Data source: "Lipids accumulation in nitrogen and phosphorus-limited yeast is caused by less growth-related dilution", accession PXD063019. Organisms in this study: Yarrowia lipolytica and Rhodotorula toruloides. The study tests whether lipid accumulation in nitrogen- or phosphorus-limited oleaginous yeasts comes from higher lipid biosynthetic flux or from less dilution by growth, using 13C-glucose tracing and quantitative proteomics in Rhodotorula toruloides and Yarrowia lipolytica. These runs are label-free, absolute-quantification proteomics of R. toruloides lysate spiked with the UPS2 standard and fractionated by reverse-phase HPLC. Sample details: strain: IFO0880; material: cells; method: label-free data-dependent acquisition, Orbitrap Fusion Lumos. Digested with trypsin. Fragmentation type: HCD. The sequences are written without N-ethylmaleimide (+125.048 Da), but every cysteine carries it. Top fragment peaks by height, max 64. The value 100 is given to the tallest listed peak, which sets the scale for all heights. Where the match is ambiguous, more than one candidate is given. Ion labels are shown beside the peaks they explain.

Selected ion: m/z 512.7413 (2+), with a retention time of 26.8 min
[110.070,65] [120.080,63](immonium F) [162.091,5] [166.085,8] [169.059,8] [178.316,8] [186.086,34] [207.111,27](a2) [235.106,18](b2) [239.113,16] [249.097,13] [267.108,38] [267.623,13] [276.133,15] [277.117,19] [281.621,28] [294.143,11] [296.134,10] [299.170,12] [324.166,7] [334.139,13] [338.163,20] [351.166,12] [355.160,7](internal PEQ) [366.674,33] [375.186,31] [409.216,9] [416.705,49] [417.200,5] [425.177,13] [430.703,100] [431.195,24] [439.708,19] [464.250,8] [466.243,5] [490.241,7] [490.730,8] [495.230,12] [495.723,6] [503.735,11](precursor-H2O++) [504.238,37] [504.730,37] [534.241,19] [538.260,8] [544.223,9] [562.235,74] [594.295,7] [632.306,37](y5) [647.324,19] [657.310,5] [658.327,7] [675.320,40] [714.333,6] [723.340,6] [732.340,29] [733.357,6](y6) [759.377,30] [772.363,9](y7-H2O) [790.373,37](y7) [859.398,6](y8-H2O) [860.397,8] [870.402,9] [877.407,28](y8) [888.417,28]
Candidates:
1. FSGTPEQMK (98%)
Modified residues: none
Chemical formula: C44H69N11O15S
Calculated mass: 1023.4695 Da
Stretches of unproven order: P5-K9